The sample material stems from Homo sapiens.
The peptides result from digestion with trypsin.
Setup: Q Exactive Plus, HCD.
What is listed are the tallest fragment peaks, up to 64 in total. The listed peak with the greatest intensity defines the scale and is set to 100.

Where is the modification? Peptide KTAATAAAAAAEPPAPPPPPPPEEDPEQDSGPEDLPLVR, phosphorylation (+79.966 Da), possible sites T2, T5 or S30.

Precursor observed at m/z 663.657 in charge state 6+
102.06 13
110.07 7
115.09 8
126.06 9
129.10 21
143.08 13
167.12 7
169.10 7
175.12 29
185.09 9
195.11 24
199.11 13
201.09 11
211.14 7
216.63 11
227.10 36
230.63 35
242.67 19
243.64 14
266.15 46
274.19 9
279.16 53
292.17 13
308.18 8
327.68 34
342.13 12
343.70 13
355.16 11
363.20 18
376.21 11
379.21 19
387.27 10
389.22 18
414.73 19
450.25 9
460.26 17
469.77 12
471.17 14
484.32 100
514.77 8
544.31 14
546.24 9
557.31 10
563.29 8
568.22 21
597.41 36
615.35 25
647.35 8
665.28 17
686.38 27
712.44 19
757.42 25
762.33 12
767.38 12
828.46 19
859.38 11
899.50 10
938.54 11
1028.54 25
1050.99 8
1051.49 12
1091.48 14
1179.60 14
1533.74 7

The modification is assigned to S30: KTAATAAAAAAEPPAPPPPPPPEEDPEQDS[Phospho]GPEDLPLVR. S30 fits b8+ at 686.38, b9+ at 757.42 and b12+ at 1028.54; the alternative, T5, fails to. It is S30, and not T2, that fits b8+ at 686.38, b9+ at 757.42 and b12+ at 1028.54.

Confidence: 0.99
Fragment assignments: y1+ (175.12); y2+ (274.19); y3+ (387.27); y4+ (484.32); y4++ (242.67); y5+ (597.41); y6+ (712.44); y8+ (938.54); y8++ (469.77); b6+ (544.31); b7+ (615.35); b7++ (308.18); b8+ (686.38); b8++ (343.70); b9+ (757.42); b9++ (379.21); b10+ (828.46); b10++ (414.73); b11+ (899.50); b11++ (450.25); b12+ (1028.54); b12++ (514.77); b13++ (563.29); y11-H3PO4+ (1179.60); y14-H3PO4+ (1533.74); y14-H3PO4++ (767.38); y19-H3PO4++ (1050.99); internal AA-CO (115.09); internal AA (143.08); internal PP-CO (167.12); internal PA (169.10); internal PP (195.11); internal EP-CO (199.11); internal AE (201.09); internal LP (211.14); internal EP (227.10); internal PPA (266.15); internal PPP (292.17); internal EDP (342.13); internal PEQ (355.16); internal PPAP (363.20); internal PPPP (389.22); internal PPAPP (460.26); internal PEED (471.17); internal PPAPPP (557.31); internal PPEED (568.22); internal PPPEED (665.28); Imm-E (102.06); y19-H3PO4++ 13C (1051.49)